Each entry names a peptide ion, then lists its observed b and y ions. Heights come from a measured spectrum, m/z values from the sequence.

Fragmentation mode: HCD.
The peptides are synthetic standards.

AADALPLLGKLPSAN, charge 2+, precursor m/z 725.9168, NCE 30
1063.6510/5 b11
1009.6041/100 y10
912.5513/5 y9
799.4672/18 y8
765.4505/3 b8
686.3832/32 y7
652.3665/5 b7
629.3617/6 y6
561.8477/2 y11²⁺
539.2824/5 b6
505.3057/23 y10²⁺
501.2667/11 y5
442.2296/31 b5
388.1827/37 y4
329.1456/79 b4
258.1085/56 b3
204.0979/5 y2
143.0815/8 b2
133.0608/5 y1

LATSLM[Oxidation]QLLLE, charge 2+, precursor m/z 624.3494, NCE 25
1100.6384/15 b10
987.5543/77 b9
875.4907/17 y7
874.4703/57 b8
762.4066/6 y6
761.3862/17 b7
615.3712/8 y5
486.2922/2 b5
374.2286/8 y3
286.1761/2 b3
261.1445/100 y2
185.1284/6 b2
148.0604/54 y1

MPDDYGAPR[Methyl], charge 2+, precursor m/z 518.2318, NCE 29
904.4159/36 y8
807.3632/37 y7
692.3362/19 y6
622.2177/1 b5
577.3093/20 y5
459.1544/5 b4
452.7116/100 y8²⁺
414.2459/23 y4
357.2245/3 y3
344.1275/4 b3
286.1874/5 y2
229.1005/4 b2

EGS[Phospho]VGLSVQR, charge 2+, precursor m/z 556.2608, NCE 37
758.4519/7 y7
659.3835/100 y6
602.3621/20 y5
489.2780/46 y4
402.2459/10 y3
354.0697/2 b3
303.1775/8 y2
187.0713/1 b2
175.1190/18 y1

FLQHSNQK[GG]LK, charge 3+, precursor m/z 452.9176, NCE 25
968.5272/10 y7
855.4108/4 b7
831.4683/19 y6
744.4363/6 y5
727.3522/4 b6
630.3933/9 y4
605.3386/100 y9²⁺
548.7965/67 y8²⁺
526.2772/3 b4
502.3347/18 y3
484.7672/30 y7²⁺
416.2378/2 y6²⁺
389.2183/2 b3
364.1797/3 b6²⁺
263.6423/1 b4²⁺
261.1598/21 b2
260.1969/15 y2
147.1128/10 y1

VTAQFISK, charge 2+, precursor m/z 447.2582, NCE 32
794.4407/73 y7
747.4036/2 b7
693.3930/100 y6
622.3559/23 y5
547.2875/11 b5
494.2973/46 y4
400.2191/2 b4
397.7240/3 y7²⁺
347.2289/32 y3
311.6816/2 y5²⁺
234.1448/59 y2
201.1234/54 b2
147.1128/19 y1

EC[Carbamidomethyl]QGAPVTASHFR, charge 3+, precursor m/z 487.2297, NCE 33
1042.5428/2 y10
985.5214/2 y9
914.4843/26 y8
817.4315/18 y7
718.3631/95 y6
643.2504/1 b6
617.3154/37 y5
585.8044/1 y11²⁺
546.2783/35 y4
546.1977/10 b5
521.7751/9 y10²⁺
493.2643/8 y9²⁺
475.1606/3 b4
459.2463/14 y3
457.7458/100 y8²⁺
418.1391/2 b3
409.2194/9 y7²⁺
359.6852/19 y6²⁺
322.1874/13 y2
309.1613/9 y5²⁺
290.0805/14 b2
273.6428/7 y4²⁺
230.1268/4 y3²⁺
175.1190/11 y1

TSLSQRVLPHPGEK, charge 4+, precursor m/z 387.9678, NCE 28
885.5153/3 b8
777.4254/1 y7
680.8884/5 y12²⁺
664.3413/32 y6
637.3542/2 b12²⁺
624.3464/93 y11²⁺
608.8435/2 b11²⁺
580.8304/8 y10²⁺
567.2885/6 y5
516.8011/2 y9²⁺
483.2720/27 y13³⁺
454.2614/54 y12³⁺
430.2296/100 y4
416.5667/35 y11³⁺
389.2163/1 y7²⁺
387.5560/4 y10³⁺
386.7192/1 b7²⁺
333.1768/19 y3
332.6743/13 y6²⁺
276.1554/4 y2
215.6185/25 y4²⁺
189.0870/18 b2
147.1128/13 y1

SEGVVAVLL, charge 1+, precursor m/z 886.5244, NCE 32
755.4298/4 b8
642.3457/27 b7
543.2773/100 b6
472.2402/33 b5
415.2915/2 y4
373.1718/70 b4
344.2544/2 y3
274.1034/48 b3
245.1860/17 y2
217.0819/16 b2

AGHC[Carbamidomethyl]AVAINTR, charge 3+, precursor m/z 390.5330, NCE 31
673.3992/2 y6
667.2980/13 b7
596.2609/16 b6
574.3307/52 y5
503.2936/35 y4
497.1925/25 b5
426.1554/13 b4
390.2096/100 y3
276.1666/9 y2
266.1248/9 b3
252.1505/1 y4²⁺
249.0999/2 b5²⁺
175.1190/18 y1

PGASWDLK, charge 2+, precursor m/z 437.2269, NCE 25
776.3937/100 y7
727.3409/3 b7
719.3723/28 y6
648.3351/16 y5
614.2569/70 b6
561.3031/6 y4
499.2299/2 b5
375.2238/5 y3
313.1506/6 b4
260.1969/87 y2
226.1186/13 b3
155.0815/19 b2
147.1128/22 y1